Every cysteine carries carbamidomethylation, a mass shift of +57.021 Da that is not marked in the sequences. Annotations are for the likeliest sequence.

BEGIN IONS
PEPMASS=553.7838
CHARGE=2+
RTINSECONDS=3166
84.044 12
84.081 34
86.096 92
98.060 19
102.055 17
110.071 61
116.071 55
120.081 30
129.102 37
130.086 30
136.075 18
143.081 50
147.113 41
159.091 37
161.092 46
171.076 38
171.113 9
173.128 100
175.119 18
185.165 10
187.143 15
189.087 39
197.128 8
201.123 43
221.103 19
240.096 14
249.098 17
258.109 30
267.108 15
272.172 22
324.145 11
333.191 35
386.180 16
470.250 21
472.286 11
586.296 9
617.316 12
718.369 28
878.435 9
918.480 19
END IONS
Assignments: 173.128 int. SL-CO | 86.096 Imm-L/I | 110.071 Imm-H | 161.092 a2 | 201.123 int. SL | 147.113 y1 | 189.087 b2 | 171.076 b2-H2O | 159.091 Imm-W | 129.102 y1-H2O | 333.191 y2 | 84.081 Imm-K-NH3 | 120.081 Imm-F | 258.109 b3-H2O | 130.086 y1-NH3 | 718.369 y5 | 470.250 y3 | 918.480 y7 | 386.180 int. TFH | 617.316 y4 | 324.145 int. HW
Leading candidate: STSLTFHWK
Match confidence: 0.99
Alternatives: nothing close
Mods: none; Formula: C52H75N13O14; Cleavages seen: 6 of 8; Species: Homo sapiens

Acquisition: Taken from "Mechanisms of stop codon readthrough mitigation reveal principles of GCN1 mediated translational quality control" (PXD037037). The study covers Caenorhabditis elegans and Homo sapiens. The protease used was trypsin. Acquired on Q Exactive HF with HCD.